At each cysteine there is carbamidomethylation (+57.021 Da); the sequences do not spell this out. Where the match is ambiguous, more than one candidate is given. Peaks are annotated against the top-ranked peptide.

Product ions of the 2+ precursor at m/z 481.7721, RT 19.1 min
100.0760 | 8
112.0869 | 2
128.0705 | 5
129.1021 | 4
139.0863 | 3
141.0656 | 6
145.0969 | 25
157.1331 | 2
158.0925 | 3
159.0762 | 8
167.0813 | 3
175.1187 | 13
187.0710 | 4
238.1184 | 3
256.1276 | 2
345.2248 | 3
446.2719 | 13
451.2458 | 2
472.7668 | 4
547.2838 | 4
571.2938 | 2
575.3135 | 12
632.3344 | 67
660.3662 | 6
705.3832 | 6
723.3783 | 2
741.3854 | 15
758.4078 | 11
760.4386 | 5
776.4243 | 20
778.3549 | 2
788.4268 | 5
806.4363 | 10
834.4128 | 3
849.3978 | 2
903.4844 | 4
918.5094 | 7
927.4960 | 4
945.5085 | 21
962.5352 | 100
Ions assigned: none
Best hit: no reliable match
Measured neutral mass: 961.530 Da

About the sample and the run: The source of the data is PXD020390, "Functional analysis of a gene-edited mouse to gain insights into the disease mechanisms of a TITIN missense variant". This one is from Mus musculus. Recorded for this sample: material: heart. The digesting enzyme was trypsin. Acquisition instrument: Q Exactive.